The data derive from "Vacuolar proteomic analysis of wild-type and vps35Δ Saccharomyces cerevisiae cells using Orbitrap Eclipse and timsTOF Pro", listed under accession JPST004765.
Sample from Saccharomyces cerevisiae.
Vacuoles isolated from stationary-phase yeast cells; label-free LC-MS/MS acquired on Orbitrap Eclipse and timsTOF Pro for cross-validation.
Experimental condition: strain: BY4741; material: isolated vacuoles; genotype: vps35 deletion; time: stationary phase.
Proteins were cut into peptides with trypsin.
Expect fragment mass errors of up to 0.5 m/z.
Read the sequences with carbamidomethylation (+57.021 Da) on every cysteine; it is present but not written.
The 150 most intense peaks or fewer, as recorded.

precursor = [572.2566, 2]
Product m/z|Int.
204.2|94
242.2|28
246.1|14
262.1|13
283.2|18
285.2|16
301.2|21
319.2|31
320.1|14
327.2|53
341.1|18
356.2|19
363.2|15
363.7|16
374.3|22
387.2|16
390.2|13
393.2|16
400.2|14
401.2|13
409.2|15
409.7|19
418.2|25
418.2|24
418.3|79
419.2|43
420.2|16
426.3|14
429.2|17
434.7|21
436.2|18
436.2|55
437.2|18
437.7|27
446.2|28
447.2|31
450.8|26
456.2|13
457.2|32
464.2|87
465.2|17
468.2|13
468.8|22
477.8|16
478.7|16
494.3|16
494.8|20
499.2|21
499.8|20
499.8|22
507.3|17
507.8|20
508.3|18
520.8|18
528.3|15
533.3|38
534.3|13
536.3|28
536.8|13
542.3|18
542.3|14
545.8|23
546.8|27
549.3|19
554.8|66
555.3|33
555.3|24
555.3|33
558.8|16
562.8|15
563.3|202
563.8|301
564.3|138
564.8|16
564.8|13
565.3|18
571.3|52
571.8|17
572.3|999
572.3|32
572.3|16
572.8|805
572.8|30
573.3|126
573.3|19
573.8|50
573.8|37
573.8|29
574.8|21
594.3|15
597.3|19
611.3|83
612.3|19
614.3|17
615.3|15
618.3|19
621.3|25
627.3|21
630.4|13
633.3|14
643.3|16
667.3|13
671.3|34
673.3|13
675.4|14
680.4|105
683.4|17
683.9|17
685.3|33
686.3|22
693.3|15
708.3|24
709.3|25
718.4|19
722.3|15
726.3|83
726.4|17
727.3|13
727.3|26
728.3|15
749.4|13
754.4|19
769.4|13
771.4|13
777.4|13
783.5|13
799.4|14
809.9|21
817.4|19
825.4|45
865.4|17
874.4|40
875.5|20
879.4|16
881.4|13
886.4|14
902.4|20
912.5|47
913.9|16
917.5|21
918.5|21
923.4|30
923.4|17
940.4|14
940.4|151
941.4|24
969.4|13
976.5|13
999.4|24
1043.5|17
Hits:
  [+26.0157]-ENGHFDVDGK	85%
  none of these	15%
Modified residues: an acetaldehyde adduct on the N-terminus
Monoisotopic mass: 1142.4993 Da
Error: -0.5 ppm
Matched intensity: 24%
Backbone bonds with an ion: 7 of 9
Stretches of unproven order: E1-N2, G9-K10
Ion assignments: y_2 (204.2), y_3 (319.2), y_4 (418.3), y_5 (533.3), y_6 (680.4), y_7 (817.4), y_8 (874.4), y_8^2+ (437.7), b_3 (327.2), b_4 (464.2), b_5 (611.3), b_6 (726.3), b_7 (825.4), b_8 (940.4), y_3-18 (301.2), y_7-18 (799.4), b_4-18 (446.2), b_4-17 (447.2), b_5-17 (594.3), b_6-18 (708.3), b_6-17 (709.3), b_8-17 (923.4), a_2 (242.2), a_4 (436.2), prec-18^2+ (563.3), b_4 isotope (465.2), y_5 isotope (534.3), b_5 isotope (612.3), y_8 isotope (875.5), b_8 isotope (941.4)